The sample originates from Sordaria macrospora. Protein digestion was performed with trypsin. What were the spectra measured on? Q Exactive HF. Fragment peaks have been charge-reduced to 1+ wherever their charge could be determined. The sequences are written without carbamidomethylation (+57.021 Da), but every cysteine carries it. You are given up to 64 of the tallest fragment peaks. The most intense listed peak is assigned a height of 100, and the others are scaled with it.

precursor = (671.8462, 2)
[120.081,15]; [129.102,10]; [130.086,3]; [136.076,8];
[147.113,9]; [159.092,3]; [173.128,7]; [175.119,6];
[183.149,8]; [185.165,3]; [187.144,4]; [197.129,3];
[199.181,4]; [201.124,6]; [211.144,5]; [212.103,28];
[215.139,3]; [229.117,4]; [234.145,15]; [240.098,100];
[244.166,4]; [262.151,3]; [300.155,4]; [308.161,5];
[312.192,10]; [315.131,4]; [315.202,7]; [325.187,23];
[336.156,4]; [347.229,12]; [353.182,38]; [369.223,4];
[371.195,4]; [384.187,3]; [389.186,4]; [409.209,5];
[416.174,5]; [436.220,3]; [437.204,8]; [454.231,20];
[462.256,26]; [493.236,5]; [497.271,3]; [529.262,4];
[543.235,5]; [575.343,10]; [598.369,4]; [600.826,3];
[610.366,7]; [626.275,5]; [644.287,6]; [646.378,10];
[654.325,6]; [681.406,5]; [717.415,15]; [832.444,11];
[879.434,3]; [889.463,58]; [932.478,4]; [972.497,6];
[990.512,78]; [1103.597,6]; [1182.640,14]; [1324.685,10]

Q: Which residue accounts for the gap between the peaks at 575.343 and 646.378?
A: For a gap of 71.035, the match is alanine (A), with residue mass 71.037.

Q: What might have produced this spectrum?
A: (fo)-NPLTGDAAIDLSK - 90%

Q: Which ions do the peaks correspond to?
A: y1 147.113, y2 234.145, y3 347.229, y4 462.256, y5 575.343, y6 646.378, y7 717.415, y8 832.444, y9 889.463, y10 990.512, y11 1103.597, y12++ 600.826, b2 240.098, b3 353.182, b4 454.231, b6 626.275, y1-H2O 129.102, y1-NH3 130.086, y10-H2O 972.497, y12-H2O 1182.640, b3-NH3 336.156, b4-H2O 436.220, b4-NH3 437.204, b5-H2O 493.236, a2 212.103, a3 325.187, internal-LS-CO 173.128, internal-PL-CO 183.149, internal-LT-CO 187.144, internal-LT-H2O 197.129, internal-LS 201.124, internal-PL 211.144, internal-LT 215.139, internal-ID 229.117, internal-AID 300.155, internal-PLT 312.192, internal-GDAA 315.131, internal-DAAI 371.195

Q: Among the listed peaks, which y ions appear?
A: y1, y2, y3, y4, y5, y6, y7, y8, y9, y10, y11 and y12.